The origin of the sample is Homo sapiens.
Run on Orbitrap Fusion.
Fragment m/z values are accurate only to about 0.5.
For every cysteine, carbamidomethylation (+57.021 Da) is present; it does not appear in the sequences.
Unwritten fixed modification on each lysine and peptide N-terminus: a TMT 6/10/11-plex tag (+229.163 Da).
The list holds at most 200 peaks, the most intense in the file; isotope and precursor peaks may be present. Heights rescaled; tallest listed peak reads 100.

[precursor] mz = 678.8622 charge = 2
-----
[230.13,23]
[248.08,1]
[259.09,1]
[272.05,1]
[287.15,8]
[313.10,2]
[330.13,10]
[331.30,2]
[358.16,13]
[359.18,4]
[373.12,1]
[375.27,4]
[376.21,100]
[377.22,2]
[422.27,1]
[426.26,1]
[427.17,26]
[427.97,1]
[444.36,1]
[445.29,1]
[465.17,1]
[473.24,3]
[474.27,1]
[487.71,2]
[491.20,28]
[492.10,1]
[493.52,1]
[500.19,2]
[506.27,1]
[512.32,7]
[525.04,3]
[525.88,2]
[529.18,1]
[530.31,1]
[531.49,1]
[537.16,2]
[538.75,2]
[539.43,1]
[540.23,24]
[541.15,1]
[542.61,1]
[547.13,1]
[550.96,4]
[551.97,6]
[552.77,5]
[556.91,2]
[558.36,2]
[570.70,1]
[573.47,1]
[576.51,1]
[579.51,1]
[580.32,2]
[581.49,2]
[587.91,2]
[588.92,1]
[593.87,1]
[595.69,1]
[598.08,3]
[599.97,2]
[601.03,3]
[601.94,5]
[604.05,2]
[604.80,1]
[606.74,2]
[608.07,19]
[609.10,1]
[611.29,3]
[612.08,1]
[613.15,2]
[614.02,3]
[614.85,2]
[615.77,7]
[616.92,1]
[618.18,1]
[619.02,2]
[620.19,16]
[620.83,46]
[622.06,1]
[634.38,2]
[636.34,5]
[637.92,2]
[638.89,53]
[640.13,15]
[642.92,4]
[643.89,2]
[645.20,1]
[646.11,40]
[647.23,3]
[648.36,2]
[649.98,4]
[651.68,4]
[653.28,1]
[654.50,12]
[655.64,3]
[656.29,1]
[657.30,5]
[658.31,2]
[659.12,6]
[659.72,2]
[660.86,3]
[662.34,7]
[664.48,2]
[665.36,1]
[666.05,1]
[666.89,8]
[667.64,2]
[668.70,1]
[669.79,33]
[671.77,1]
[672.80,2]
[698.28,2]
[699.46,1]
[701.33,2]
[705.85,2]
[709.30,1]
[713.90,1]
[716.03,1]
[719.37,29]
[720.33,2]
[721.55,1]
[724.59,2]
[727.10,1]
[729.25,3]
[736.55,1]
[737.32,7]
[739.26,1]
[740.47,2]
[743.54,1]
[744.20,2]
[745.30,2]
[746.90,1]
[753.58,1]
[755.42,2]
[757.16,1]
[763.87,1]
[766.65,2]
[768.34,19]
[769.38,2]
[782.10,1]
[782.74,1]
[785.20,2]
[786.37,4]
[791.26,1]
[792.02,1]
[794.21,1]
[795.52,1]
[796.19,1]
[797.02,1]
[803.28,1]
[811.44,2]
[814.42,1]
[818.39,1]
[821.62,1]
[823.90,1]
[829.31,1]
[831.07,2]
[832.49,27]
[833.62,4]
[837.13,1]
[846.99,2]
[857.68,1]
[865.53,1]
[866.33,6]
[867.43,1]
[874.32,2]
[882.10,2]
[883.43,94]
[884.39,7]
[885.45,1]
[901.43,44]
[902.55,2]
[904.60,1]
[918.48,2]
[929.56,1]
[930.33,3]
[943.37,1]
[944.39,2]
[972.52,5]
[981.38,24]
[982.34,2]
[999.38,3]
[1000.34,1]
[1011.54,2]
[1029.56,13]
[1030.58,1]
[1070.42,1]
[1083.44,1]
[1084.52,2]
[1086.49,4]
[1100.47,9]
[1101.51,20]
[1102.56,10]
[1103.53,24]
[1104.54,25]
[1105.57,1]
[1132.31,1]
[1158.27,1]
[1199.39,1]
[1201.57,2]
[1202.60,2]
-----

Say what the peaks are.
376.21 is y1 +K; 491.20 is y2 +D; 719.37 is y4 +VE; 832.49 is y5 +I; 999.38 is y6 +S(ph); 500.19 is y6++; 287.15 is b1 +G; 358.16 is b2 +A; 737.32 is b5 +S(ph)IV; 866.33 is b6 +E; 981.38 is b7 +D; 473.24 is y2-H2O; 701.33 is y4-H2O; 901.43 is y6-H3PO4; 972.52 is y7-H3PO4; 427.17 is b3-H3PO4; 540.23 is b4-H3PO4; 768.34 is b6-H3PO4; 883.43 is b7-H3PO4; 330.13 is a2; 620.19 is y3 or b4-H2O; 669.79 is prec-H2O++; 377.22 is y1 isotope; 427.97 is b3-H3PO4 isotope; 474.27 is y2-H2O isotope; 492.10 is y2 isotope; 541.15 is b4-H3PO4 isotope; 720.33 is y4 isotope; 769.38 is b6-H3PO4 isotope; 833.62 is y5 isotope; 867.43 is b6 isotope; 884.39 is b7-H3PO4 isotope; 902.55 is y6-H3PO4 isotope; 1000.34 is y6 isotope

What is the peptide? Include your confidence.
GAS(ph)IVEDK (high)